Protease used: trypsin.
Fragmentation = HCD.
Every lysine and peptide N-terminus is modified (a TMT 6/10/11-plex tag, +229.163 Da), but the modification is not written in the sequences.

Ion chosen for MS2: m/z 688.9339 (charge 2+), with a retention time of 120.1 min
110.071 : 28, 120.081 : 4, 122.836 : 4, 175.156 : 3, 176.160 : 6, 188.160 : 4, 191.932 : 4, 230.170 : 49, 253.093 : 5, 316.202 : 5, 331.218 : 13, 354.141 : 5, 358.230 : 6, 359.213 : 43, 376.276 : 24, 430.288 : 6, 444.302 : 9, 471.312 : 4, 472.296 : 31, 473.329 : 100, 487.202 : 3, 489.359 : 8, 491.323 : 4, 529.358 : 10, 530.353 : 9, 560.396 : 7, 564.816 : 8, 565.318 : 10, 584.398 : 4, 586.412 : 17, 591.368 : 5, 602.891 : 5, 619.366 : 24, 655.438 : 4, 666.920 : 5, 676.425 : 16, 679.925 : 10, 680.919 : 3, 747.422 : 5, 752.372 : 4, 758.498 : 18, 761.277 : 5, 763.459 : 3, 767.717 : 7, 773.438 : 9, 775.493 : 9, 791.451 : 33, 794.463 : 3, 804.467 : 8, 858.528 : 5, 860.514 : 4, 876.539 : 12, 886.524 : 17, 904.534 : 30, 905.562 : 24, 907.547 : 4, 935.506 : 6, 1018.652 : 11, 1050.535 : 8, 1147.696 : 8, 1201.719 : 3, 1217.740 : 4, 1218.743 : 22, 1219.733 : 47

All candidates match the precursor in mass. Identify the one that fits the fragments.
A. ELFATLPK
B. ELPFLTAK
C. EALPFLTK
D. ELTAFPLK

Option A, ELFATLPK.

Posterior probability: 99%
Fragment annotation:
immonium F	120.081
cleaved tag	230.170
a1	331.218
b1	359.213
y1	376.276
a2	444.302
b2	472.296
y2	473.329
y3	586.412
a3	591.368
b3	619.366
p-H2O++	679.925
y5	758.498
a5	763.459
b5-H2O	773.438
b5	791.451
a6	876.539
b6-H2O	886.524
b6	904.534
y6	905.562
y7	1018.652